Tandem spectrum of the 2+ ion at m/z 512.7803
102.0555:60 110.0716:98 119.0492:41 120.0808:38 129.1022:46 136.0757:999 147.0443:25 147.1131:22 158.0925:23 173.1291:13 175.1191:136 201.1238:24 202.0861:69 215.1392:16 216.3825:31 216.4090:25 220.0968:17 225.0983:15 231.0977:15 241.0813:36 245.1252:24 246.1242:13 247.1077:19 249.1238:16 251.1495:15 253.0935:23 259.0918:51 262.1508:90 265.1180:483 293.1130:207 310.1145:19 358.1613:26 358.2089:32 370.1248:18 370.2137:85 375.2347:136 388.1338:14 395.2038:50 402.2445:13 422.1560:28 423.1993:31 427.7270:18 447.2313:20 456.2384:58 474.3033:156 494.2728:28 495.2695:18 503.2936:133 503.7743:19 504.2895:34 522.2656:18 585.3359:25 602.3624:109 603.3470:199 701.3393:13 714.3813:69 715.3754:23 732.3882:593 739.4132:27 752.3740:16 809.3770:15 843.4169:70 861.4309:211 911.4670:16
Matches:
1) LGDHVTNLR (high)
Mods: none
Molecular formula: C43H73N15O14
Monoisotopic mass: 1023.5461 Da
Mass error: -0.1 ppm
Bonds covered: 7 of 8
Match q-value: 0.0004
Protein match: Ferritin heavy chain (FTH1, P02794)
Protein positions: 149-157
Precursor neutral mass: 1023.546 Da
Cleavage: one end was not made by the enzyme
Peak labels: 175.1191 is y1; 503.2936 is y4; 602.3624 is y5; 110.0716 is imm(H); 370.2137 is y6²⁺; 456.2384 is y8²⁺; 395.2038 is a4; 423.1993 is b4; 494.2728 is a5; 739.4132 is y6; 585.3359 is y5-NH3; 158.0925 is y1-NH3; 447.2313 is y8-H2O²⁺; 503.7743 is prec-H2O²⁺; 427.7270 is y7²⁺; 522.2656 is b5; 911.4670 is y8; 402.2445 is y3

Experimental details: Sample: Homo sapiens. The sample: material: brain tissue; clinical group: idiopathic Parkinson's disease. Peptides were produced with trypsin as the protease. Measured on Q Exactive HF (HCD).